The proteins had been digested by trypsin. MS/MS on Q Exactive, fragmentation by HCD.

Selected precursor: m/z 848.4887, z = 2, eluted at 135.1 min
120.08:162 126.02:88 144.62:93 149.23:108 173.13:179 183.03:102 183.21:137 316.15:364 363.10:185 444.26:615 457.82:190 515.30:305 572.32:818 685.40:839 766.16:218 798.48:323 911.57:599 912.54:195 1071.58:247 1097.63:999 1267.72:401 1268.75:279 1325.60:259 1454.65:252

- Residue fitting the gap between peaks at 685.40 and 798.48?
  Between the peaks lies a gap of 113.08, matching leucine or isoleucine (L/I), for which the residue mass is 113.08.

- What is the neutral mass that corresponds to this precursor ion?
  In daltons, 1694.963, from (m/z − 1.00728) × 2.

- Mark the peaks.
  444.26 y4 | 515.30 y5 +A | 572.32 y6 +G | 685.40 y7 +L | 798.48 y8 +L | 911.57 y9 +L | 1097.63 y11 +GE | 316.15 b3 +SLD | 173.13 a2

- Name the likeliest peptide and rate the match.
  SLDLGLGELLLGAPATR (confidence 99%)

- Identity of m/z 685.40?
  For m/z 685.40, the assignment is y7: the last 7 residues (LGAPATR), charge 1+.

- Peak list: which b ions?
  b3.